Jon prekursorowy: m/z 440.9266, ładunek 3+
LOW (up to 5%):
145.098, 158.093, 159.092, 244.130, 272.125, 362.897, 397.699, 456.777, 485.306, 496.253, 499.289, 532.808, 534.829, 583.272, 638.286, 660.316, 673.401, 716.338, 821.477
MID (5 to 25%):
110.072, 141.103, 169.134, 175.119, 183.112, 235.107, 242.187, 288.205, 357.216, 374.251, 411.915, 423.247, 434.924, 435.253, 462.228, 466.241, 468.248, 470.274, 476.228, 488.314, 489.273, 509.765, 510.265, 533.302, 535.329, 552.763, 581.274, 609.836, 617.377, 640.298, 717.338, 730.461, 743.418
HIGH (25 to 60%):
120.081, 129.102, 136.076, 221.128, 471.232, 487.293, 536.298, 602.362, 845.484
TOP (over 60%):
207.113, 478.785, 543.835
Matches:
1. SFLKDKGGSLLR (confidence 0.99)
Monoisotopic mass: 1319.7561 Da
Precursor error: +1.4 ppm
Intensity explained: 55%
Bonds covered: 9 of 11
Order taken from the database: S9-L10
Assignments:
mz,ion
120.081,immonium F
158.093,y1-NH3
175.119,y1
207.113,a2
235.107,b2
242.187,internal-LK
244.130,internal-KD
288.205,y2
357.216,y7-NH3++
411.915,y11+++
423.247,y8++
434.924,precursor-H2O+++
435.253,precursor-NH3+++
478.785,y9-NH3++
485.306,internal-LKDK
487.293,y9++
488.314,y4
534.829,y10-H2O++
535.329,y10-NH3++
543.835,y10++
602.362,y6
617.377,y11++
730.461,y7
845.484,y8

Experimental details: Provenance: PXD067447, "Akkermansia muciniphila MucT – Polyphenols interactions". Organism: Akkermansia muciniphila ATCC BAA-835. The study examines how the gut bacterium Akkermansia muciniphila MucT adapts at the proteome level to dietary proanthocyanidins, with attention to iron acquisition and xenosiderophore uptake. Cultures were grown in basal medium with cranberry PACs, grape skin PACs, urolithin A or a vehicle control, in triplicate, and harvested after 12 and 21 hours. Recorded for this sample: strain: MucT (ATCC BAA-835); material: cells; medium: basal medium; treatment: vehicle control; time: 12 h. Digestion was done with trypsin. Recorded with HCD fragmentation (instrument: Orbitrap Exploris 480).